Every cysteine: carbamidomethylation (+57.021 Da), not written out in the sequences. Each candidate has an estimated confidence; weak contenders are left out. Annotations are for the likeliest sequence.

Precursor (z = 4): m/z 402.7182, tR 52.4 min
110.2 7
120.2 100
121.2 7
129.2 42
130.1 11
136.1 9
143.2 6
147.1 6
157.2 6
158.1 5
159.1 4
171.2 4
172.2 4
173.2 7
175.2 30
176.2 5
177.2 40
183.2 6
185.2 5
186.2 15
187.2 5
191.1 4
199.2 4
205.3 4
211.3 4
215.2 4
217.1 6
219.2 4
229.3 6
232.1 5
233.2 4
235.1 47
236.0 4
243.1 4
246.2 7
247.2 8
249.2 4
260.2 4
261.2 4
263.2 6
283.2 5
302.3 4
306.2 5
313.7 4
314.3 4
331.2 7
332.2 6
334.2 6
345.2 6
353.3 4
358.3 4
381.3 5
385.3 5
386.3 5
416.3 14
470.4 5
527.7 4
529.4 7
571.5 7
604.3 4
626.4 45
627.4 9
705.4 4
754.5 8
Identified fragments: 120.2 Imm-F | 175.2 y1 | 177.2 a2 | 246.2 y2 | 345.2 y3 | 416.3 y4 | 470.4 y9(2+) | 529.4 y5 | 626.4 y6 | 627.4 y6+i | 754.5 y7
Best hit: GFDFSDGKKPLAVAR (prob. 99%)
Modifications: none
Chemical formula: C73H114N20O21
Theoretical neutral mass: 1606.8467 Da
Matched intensity: 43%
Stretches of unproven order: G1-D6, G7-K8

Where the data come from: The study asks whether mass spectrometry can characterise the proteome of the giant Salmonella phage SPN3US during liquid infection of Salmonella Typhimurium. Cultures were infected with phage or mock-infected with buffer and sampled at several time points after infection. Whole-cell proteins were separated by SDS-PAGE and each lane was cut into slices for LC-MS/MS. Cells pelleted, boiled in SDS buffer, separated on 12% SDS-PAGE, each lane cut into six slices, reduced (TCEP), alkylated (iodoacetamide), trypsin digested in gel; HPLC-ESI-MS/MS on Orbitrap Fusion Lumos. Sample details: organism: Salmonella enterica serovar Typhimurium; material: cells; medium: M9CA medium with glucose. Digest: trypsin. Acquisition was done on Orbitrap Fusion Lumos. Fragment masses are of low resolution, good to about 0.5 m/z.